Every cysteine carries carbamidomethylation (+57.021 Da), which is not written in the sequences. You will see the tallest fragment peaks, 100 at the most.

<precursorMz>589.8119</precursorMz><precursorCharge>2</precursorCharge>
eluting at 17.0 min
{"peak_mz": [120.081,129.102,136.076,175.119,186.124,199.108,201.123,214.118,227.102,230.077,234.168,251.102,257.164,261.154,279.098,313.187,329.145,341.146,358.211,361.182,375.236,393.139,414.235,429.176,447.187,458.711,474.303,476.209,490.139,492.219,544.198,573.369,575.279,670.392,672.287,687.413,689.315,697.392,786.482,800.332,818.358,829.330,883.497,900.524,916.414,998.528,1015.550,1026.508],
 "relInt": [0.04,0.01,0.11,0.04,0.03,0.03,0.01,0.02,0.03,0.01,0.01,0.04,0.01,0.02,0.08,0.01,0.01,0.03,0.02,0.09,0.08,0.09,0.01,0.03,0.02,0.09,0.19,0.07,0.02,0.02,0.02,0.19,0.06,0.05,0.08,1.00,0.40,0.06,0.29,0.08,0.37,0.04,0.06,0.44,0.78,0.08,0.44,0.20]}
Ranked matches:
1) YDNVNVVTVR: 0.99
Modified residues: none
Formula: C51H83N15O17
Monoisotopic mass: 1177.6091 Da
Precursor mass error: +0.1 ppm
Bond coverage: 8 of 9
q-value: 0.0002
Protein: Isopropylmalate dehydrogenase-like domain-containing protein (PPAR00522_LOCUS17778, A0A7S0VFD1)
Protein positions: 134-143
Observed mass: 1177.609 Da
Order not shown by the fragments: T8-V9
Peaks accounted for: 136.076 imm(Y); 175.119 y1+; 186.124 int. NV-CO; 201.123 int. VT; 214.118 int. NV; 230.077 int. DN; 251.102 a2+; 257.164 y2-NH3+; 279.098 b2+; 313.187 int. VNV; 329.145 int. DNV; 358.211 y3-NH3+; 375.236 y3+; 393.139 b3+; 414.235 int. NVVT; 474.303 y4+; 573.369 y5+; 670.392 y6-NH3+; 687.413 y6+; 786.482 y7+; 883.497 y8-NH3+; 900.524 y8+; 998.528 y9-NH3+; 1015.550 y9+

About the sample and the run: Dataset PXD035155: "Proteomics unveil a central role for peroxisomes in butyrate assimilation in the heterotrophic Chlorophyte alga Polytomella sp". Source organism: Polytomella sp. SAG 198.80. Total cell proteins stacked in 12% SDS-PAGE, in-gel trypsin digestion; nanoLC-MS/MS on Ultimate 3000 RSLCnano with C18 column (80 min gradient) and Q Exactive HF; label-free MS1 quantification. The sample: strain: SAG 198.80; material: cells; medium: HAP medium with acetate (1 gC/L); time: exponential growth phase. Protease: trypsin. The spectra were recorded on Q Exactive HF.